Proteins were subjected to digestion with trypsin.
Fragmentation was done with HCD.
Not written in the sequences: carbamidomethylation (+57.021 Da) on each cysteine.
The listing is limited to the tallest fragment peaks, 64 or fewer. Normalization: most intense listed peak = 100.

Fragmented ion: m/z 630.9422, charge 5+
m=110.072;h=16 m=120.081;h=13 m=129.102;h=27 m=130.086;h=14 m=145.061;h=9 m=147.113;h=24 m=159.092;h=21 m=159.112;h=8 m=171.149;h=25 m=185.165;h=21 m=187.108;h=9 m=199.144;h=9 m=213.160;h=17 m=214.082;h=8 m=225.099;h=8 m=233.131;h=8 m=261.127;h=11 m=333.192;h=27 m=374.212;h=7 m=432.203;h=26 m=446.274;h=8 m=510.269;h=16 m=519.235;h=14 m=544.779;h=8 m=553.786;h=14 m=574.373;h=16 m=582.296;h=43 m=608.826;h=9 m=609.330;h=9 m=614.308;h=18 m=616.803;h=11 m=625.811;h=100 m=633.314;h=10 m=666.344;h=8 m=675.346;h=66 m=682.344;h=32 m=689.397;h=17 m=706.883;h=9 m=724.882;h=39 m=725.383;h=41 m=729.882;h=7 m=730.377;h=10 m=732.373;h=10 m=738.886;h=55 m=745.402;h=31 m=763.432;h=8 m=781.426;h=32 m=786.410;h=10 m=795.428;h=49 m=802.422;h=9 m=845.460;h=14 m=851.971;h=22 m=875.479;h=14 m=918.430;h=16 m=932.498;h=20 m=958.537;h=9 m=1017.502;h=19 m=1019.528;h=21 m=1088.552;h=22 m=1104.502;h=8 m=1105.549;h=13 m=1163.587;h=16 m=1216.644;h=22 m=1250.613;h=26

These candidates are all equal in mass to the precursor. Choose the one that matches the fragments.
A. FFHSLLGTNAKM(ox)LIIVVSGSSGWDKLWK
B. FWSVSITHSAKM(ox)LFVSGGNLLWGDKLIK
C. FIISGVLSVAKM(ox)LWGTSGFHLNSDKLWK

(A)
Counting the matched b and y ions gives 29 for A, 1 for B and 7 for C.

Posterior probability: 0.99
Peak assignments:
  110.072 Imm-H
  120.081 Imm-F
  129.102 y1-H2O
  130.086 y1-NH3
  145.061 internal SG
  147.113 y1
  159.092 Imm-W
  159.112 internal VS-CO
  171.149 internal VV-CO
  185.165 internal IV-CO
  187.108 internal VS
  199.144 internal VV
  213.160 internal IV
  225.099 internal HS
  233.131 internal M(ox)L-CO
  261.127 internal M(ox)L
  333.192 y2
  374.212 internal M(ox)LI
  432.203 b3
  446.274 y3
  510.269 y8 2+
  519.235 b4
  544.779 b10 2+
  553.786 y9 2+
  574.373 y4
  582.296 y10 2+
  608.826 b11 2+
  609.330 b11 2+ iso1
  614.308 b5-H2O
  616.803 y11-H2O 2+
  625.811 y11 2+
  666.344 y12-H2O 2+
  675.346 y12 2+
  682.344 b12 2+
  689.397 y5
  724.882 y13 2+
  725.383 y13 2+ iso1
  729.882 b13-H2O 2+
  730.377 b13-NH3 2+
  738.886 b13 2+
  745.402 b6
  781.426 y14 2+
  795.428 b14 2+
  802.422 b7
  851.971 b15 2+
  875.479 y6
  932.498 y7
  1019.528 y8
  1088.552 b10
  1163.587 y10
  1216.644 b11
  1250.613 y11